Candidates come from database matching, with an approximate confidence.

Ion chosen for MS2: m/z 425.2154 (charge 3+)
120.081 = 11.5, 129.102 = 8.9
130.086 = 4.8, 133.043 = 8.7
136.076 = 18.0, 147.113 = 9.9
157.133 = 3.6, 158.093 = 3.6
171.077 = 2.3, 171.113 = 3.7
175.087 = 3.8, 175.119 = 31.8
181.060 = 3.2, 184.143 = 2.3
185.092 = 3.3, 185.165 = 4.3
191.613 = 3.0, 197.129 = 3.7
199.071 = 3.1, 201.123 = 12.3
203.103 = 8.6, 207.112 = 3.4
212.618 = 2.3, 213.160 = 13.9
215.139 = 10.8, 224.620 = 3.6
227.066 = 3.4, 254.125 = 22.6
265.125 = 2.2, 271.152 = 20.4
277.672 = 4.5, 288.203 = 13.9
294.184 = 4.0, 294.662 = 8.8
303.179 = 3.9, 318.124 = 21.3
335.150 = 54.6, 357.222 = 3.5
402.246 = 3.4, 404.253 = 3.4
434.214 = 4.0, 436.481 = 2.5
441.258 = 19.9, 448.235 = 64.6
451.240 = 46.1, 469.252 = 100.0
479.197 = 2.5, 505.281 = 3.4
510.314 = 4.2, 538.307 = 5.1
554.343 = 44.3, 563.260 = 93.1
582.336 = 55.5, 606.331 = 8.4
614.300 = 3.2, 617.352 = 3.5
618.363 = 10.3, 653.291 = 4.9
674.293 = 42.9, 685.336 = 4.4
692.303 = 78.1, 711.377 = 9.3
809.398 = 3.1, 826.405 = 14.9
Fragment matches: 175.119 y1 +R, 335.150 y2 +C[Carbamidomethyl], 448.235 y3 +I, 224.620 y3++, 563.260 y4 +D, 692.303 y5 +E, 271.152 b2 +NR, 469.252 b4 +PT, 582.336 b5 +L, 711.377 b6 +E, 826.405 b7 +D, 158.093 y1-NH3, 318.124 y2-NH3, 674.293 y5-H2O, 254.125 b2-NH3, 451.240 b4-H2O, 441.258 a4, 554.343 a5, 197.129 TL-H2O internal, 215.139 TL internal, 133.043 Imm-C(cam)
First choice: NRPTLEDIC[Carbamidomethyl]R
Match confidence: 99%
Other candidates: n/a
Modifications: carbamidomethylation on C9
Mass error: -0.1 ppm
Share of listed intensity explained: 76%
Cleavages seen: 7 of 9

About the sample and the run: Organisms in this study: Spodoptera frugiperda and Trichoplusia ni. Sample details: strain: High Five; material: cells; extract: tryptic peptides, high pH reversed-phase prefractionated; method: MaxQuant Andromeda peak list, HCD FTMS. Proteins were digested with trypsin. Processing: isotope clusters collapsed and converted to charge 1; other peaks left as measured.